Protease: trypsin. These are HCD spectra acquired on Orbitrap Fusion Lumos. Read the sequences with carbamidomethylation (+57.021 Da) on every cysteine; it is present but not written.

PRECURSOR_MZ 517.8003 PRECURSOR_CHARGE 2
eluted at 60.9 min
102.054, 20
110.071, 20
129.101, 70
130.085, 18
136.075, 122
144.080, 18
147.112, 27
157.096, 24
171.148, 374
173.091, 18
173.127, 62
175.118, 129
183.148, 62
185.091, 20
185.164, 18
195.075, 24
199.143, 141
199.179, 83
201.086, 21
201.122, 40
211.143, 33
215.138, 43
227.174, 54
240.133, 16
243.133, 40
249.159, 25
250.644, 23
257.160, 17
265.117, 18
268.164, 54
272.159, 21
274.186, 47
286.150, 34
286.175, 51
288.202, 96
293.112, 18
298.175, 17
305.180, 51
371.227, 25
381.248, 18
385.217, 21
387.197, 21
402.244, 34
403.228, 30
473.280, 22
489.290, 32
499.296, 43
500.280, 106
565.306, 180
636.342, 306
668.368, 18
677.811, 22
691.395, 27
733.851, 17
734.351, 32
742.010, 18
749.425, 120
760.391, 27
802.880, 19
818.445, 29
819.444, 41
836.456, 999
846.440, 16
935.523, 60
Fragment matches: 175.118 is y1 +R, 274.186 is y2 +V, 402.244 is y3 +Q, 565.306 is y4 +Y, 636.342 is y5 +A, 749.425 is y6 +L, 836.456 is y7 +S, 935.523 is y8 +V, 199.143 is b2 +VV, 286.175 is b3 +S, 257.160 is y2-NH3, 385.217 is y3-NH3, 818.445 is y7-H2O, 268.164 is b3-H2O, 381.248 is b4-H2O, 171.148 is a2, 173.127 is internal-SL-CO, 201.122 is internal-SL, 272.159 is internal-SLA, 371.227 is internal-VSLA, 136.075 is immonium Y
Match: VVSLAYQVR
Match confidence: almost certain, 99%
Modified residues: none; Calculated monoisotopic mass: 1033.5920 Da; Bonds covered: 8 of 8; Specificity: one end was not made by the enzyme; Order not shown by the fragments: none